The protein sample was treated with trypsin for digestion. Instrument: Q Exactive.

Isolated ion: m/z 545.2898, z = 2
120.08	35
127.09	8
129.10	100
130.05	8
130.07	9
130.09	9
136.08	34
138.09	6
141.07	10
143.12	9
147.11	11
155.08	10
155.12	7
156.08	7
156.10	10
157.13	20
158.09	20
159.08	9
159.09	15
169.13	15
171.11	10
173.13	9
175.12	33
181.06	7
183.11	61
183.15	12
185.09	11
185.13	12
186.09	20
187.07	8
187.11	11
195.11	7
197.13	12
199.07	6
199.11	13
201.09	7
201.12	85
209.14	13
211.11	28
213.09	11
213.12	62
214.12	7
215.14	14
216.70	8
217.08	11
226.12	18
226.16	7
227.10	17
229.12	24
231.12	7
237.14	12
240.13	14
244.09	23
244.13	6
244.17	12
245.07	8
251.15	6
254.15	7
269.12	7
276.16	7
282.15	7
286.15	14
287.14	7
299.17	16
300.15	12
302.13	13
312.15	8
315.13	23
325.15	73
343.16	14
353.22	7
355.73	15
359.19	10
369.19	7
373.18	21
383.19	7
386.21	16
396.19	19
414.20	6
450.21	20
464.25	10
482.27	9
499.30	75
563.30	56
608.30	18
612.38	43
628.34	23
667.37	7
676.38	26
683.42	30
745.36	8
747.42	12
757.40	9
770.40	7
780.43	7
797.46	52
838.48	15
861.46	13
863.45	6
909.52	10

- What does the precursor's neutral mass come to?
  Multiplying (m/z − 1.00728) by 2 gives a neutral mass of 1088.565 Da.

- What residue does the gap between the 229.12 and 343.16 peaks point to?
  The gap is 114.04, which matches asparagine (N), residue mass 114.04.

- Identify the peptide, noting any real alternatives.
  EVNAILM(ox)QR
How sure: near certain, 99%

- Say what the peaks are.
  201.12 = a(2), 499.30 = y(4)-CH4SO, 325.15 = b(3)-H2O, 563.30 = y(4), 797.46 = y(7)-CH4SO, 612.38 = y(5)-CH4SO, 175.12 = y(1), 683.42 = y(6)-CH4SO, 211.11 = b(2)-H2O, 676.38 = y(5), 229.12 = b(2), 450.21 = y(3), 158.09 = y(1)-NH3, 396.19 = b(4)-H2O, 299.17 = internal NAI, 386.21 = y(3)-CH4SO, 343.16 = b(3), 286.15 = y(2)-NH3, 861.46 = y(7), 747.42 = y(6), 414.20 = b(4)

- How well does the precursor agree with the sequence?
  Computed m/z 545.2897, giving +0.2 ppm error.

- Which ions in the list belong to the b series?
  b2, b3 and b4.

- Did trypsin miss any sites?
  None were missed.

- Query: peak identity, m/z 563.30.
  m/z 563.30 is identified as y(4), representing the last 4 residues (LMQR), charge 1+.